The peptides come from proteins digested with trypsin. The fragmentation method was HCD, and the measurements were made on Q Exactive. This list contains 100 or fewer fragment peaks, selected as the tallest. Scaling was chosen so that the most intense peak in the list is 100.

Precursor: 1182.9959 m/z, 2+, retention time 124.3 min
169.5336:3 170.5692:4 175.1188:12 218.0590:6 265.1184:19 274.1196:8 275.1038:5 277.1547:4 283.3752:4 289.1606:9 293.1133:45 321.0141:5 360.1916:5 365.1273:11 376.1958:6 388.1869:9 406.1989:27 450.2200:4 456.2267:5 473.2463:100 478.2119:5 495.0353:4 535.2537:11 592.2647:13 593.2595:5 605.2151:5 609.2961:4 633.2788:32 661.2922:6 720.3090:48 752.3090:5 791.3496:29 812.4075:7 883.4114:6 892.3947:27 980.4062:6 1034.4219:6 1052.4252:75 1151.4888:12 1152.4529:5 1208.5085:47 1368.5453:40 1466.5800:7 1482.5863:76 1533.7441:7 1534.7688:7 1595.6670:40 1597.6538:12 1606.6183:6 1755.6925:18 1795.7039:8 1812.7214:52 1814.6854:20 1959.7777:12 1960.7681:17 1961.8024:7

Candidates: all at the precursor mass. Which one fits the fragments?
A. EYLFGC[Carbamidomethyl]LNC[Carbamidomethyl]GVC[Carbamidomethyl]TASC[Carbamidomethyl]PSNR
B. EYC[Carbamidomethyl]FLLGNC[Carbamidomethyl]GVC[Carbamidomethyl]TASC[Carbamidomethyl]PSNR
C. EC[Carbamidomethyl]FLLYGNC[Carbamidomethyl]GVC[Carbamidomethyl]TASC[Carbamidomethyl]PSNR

Final answer: A, EYLFGC[Carbamidomethyl]LNC[Carbamidomethyl]GVC[Carbamidomethyl]TASC[Carbamidomethyl]PSNR.

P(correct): 0.99
Annotated peaks: y1 (175.1188), internal GC[Carbamidomethyl] (218.0590), a2 (265.1184), internal C[Carbamidomethyl]L (274.1196), b2-H2O (275.1038), internal YL (277.1547), y2 (289.1606), b2 (293.1133), internal FGC[Carbamidomethyl] (365.1273), y3 (376.1958), b3-H2O (388.1869), b3 (406.1989), y4-NH3 (456.2267), y4 (473.2463), internal LFGC[Carbamidomethyl] (478.2119), b4-H2O (535.2537), y5 (633.2788), y6 (720.3090), b6-H2O (752.3090), y7 (791.3496), b7 (883.4114), y8 (892.3947), y17^2 (980.4062), y9-H2O (1034.4219), y9 (1052.4252), y10 (1151.4888), y11 (1208.5085), y12 (1368.5453), y13 (1482.5863), y14 (1595.6670), y15 (1755.6925), y16-NH3 (1795.7039), y16 (1812.7214), y17 (1959.7777), y17 iso1 (1960.7681)